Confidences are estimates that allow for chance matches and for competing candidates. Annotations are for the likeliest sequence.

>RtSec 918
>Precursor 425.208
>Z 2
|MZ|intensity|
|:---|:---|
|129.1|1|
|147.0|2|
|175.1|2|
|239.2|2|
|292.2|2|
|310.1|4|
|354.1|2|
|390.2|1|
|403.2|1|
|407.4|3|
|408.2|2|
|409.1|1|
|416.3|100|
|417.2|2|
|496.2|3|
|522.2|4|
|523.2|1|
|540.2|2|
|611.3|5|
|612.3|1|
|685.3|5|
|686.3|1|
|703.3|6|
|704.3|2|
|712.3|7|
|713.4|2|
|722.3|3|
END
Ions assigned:
147.0  y1 +K
310.1  y2 +Y
496.2  y4 +SV
611.3  y5 +D
712.3  y6 +T
354.1  b3 +HTD
540.2  b5 +SV
703.3  b6 +Y
129.1  y1-H2O
292.2  y2-H2O
522.2  b5-H2O
685.3  b6-H2O
416.3  precursor-H2O^2
523.2  b5-H2O iso1
612.3  y5 iso1
704.3  b6 iso1
713.4  y6 iso1
Top candidate: HTDSVYK
Confidence in the match: near certain, 99%
Next best: n/a
Modified residues: none | Theoretical neutral mass: 848.4028 Da | Matched intensity: 89% | Cleavages seen: 5 of 6 | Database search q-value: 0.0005

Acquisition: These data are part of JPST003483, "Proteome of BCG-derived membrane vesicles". The sample material stems from Mycobacterium tuberculosis variant bovis BCG. The proteomes of membrane vesicles (extracellular vesicles) from Mycobacterium bovis BCG were compared between two culture conditions: static culture in Sauton's medium, used for vaccine production, and planktonic culture in Mueller-Hinton II broth. Two samples came from each condition. Sample details: strain: BCG; material: membrane vesicles; extract: SDS-PAGE in-gel tryptic digest. Proteins were proteolysed with trypsin. Spectra were acquired on LTQ Orbitrap Velos Pro. Low-resolution MS/MS; allow 0.5 m/z on fragment masses.